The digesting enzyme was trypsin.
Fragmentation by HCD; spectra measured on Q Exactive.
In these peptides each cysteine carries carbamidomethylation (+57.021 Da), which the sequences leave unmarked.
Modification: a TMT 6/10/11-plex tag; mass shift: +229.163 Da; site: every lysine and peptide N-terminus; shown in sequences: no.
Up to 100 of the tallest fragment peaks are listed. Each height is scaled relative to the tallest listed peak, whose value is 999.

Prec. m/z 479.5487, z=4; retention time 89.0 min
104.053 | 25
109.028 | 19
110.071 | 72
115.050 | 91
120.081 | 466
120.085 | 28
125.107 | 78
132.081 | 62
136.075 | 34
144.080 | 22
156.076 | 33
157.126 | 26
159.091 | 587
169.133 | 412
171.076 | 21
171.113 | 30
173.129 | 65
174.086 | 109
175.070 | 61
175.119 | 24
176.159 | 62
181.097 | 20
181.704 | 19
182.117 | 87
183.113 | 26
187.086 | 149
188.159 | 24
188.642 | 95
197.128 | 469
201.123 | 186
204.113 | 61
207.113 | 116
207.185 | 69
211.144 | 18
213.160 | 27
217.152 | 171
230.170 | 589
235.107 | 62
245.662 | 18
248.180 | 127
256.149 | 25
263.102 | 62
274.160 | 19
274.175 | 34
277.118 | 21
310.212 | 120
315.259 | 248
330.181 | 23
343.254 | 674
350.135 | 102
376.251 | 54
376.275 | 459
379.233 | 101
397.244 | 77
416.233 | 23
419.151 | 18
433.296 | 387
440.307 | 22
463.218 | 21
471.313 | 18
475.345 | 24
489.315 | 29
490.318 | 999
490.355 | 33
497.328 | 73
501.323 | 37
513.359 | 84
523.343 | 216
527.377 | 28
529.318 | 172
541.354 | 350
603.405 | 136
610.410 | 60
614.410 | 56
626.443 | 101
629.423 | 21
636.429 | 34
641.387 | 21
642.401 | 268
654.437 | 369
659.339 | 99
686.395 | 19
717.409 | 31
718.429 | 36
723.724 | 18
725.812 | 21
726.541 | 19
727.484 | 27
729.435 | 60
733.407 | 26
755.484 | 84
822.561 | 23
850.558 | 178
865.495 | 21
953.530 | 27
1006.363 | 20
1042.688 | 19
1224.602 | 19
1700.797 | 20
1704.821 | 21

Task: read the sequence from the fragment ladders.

Given a precursor m/z of 479.5487 and a charge of 4+, the neutral mass equals 1914.166 Da.

y ladder as read from the C-terminus, with water plus a proton (19.018) as the base:
y1 376.275: +357.257 = K(+229.16)
y2 433.296: +57.021 = G
y3 490.318: +57.022 = G
y4 603.405: +113.087 = L/I
y5 718.429: +115.024 = D
y6 865.495: +147.066 = F
Gap between the last y ion and the whole peptide (MH+): 1049.68 = a gap of unknown composition

Take a proton (1.007) as the start and read the b series from the N-terminus:
b1 343.254: +342.247 = L/I with the terminal +229.16
b2 440.307: +97.053 = P
b3 541.354: +101.047 = T
b4 654.437: +113.083 = L/I
b6 850.558: +196.121 = a gap consistent with P + V

b 850.558 plus y 865.495 differs from the neutral mass plus two protons by 200.13 = a gap consistent with L/I + S, or T + V

So far the sequence reads LPTL[gap 196.121][gap 200.13]FDLGGK, with masses in place of the unread parts. Mass does not tell L from I, so L stands for either.

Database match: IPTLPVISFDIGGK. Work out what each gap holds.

Gap 196.121 -> PV (196.121)
Gap 200.13 -> IS (200.116)
Calculated mass 1914.160 Da; observed 1914.166 Da.

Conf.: firm, 99%
Peaks accounted for: y3+ = 490.318 | b1+ = 343.254 | whole tag = 230.170 | internal PV = 197.128 | imm(F) = 120.081 | y1+ = 376.275 | internal PV-CO = 169.133 | y2+ = 433.296 | b4+ = 654.437 | b3+ = 541.354 | a1+ = 315.259 | b3-H2O+ = 523.343 | internal IS = 201.123 | b6+ = 850.558 | y2++ = 217.152 | y4+ = 603.405 | internal LPV = 310.212 | internal SF-CO = 207.113 | internal SFD = 350.135 | a4+ = 626.443 | internal PVISFD = 659.339 | y1++ = 188.642 | internal GG = 115.050 | a3+ = 513.359 | internal PVIS = 397.244 | internal IS-CO = 173.129 | internal FD = 263.102 | internal SF = 235.107 | y12-H2O++ = 729.435 | y5+ = 718.429 | b4-H2O+ = 636.429 | internal IG = 171.113 | internal VI = 213.160 | internal IS-H2O = 183.113 | a6+ = 822.561 | b2+ = 440.307 | y6+ = 865.495 | internal ISFD = 463.218 | internal LP = 211.144 | y3++ = 245.662